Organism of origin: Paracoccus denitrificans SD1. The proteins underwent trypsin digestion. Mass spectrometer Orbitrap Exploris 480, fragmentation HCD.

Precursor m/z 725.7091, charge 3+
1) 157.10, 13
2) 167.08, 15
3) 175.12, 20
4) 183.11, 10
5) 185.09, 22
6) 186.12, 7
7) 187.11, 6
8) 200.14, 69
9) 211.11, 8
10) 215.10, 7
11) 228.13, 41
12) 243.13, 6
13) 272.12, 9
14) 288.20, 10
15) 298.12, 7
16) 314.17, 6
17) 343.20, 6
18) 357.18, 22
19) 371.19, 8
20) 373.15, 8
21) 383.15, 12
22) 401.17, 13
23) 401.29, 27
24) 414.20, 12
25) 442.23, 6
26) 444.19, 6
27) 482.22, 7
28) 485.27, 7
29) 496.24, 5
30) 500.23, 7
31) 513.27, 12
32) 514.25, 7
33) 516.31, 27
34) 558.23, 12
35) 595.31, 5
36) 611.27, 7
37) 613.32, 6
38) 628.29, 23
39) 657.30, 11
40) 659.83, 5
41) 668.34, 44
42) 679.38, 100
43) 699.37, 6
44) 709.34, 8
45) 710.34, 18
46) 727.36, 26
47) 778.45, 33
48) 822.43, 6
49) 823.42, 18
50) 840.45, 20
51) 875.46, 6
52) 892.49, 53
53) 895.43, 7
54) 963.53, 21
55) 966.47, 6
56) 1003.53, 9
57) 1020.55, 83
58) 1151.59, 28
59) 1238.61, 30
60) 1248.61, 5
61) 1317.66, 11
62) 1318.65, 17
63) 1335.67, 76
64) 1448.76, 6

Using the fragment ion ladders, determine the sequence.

For the precursor at m/z 725.7091 in charge state 3+, the neutral mass is 2174.105 Da.

The y-ion series, read from the C-terminus, with a start of 19.018 (water plus a proton):
y1 175.12: +156.10 = R
y2 288.20: +113.08 = L/I
y3 401.29: +113.09 = L/I
y4 516.31: +115.02 = D
y5 679.38: +163.07 = Y
y6 778.45: +99.07 = V
y7 892.49: +114.04 = N
y8 963.53: +71.04 = A
y9 1020.55: +57.02 = G
y10 1151.59: +131.04 = M
y11 1238.61: +87.02 = S
y12 1335.67: +97.06 = P
y13 1448.76: +113.09 = L/I
Beyond the last y ion, up to the whole peptide (MH+): 726.35 = an unassigned stretch

Reading the b ions from the N-terminus, with a proton (1.007) as the start:
b2 228.13: +227.12 = possibly A + R, or L/I + N, or Q + V (order not shown)
b3 357.18: +129.05 = E
b4 414.20: +57.02 = G
b5 513.27: +99.07 = V
b6 628.29: +115.02 = D
b7 727.36: +99.07 = V
b8 840.45: +113.09 = L/I

From these steps alone: [227.12]EGVDVLPSMGANVYDLLR. L stands for leucine or isoleucine, which have the same mass.

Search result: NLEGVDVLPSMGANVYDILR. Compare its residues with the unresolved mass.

- NL: calculated 227.127, observed 227.12
Whole peptide: calculated 2174.104 Da, measured 2174.105.

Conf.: 99%
Labelled peaks: 157.10: GV internal, 167.08: PS-18 internal, 175.12: y1, 185.09: PS internal, 187.11: VD-28 internal, 200.14: a2, 211.11: b2-17, 215.10: VD internal, 228.13: b2, 243.13: LE internal, 272.12: GVD internal, 288.20: y2, 314.17: VDV internal, 357.18: b3, 371.19: GVDV internal, 373.15: PSMG internal, 401.17: EGVD internal, 401.29: y3, 414.20: b4, 444.19: PSMGA internal, 485.27: a5, 496.24: b5-17, 513.27: b5, 516.31: y4, 558.23: PSMGAN internal, 611.27: b6-17, 628.29: b6, 659.83: y12-17(2+), 668.34: y12(2+), 679.38: y5, 699.37: a7, 709.34: b7-18, 710.34: b7-17, 727.36: b7, 778.45: y6, 822.43: b8-18, 823.42: b8-17, 840.45: b8, 875.46: y7-17, 892.49: y7, 963.53: y8, 1003.53: y9-17, 1020.55: y9, 1151.59: y10, 1238.61: y11, 1317.66: y12-18, 1318.65: y12-17, 1335.67: y12, 1448.76: y13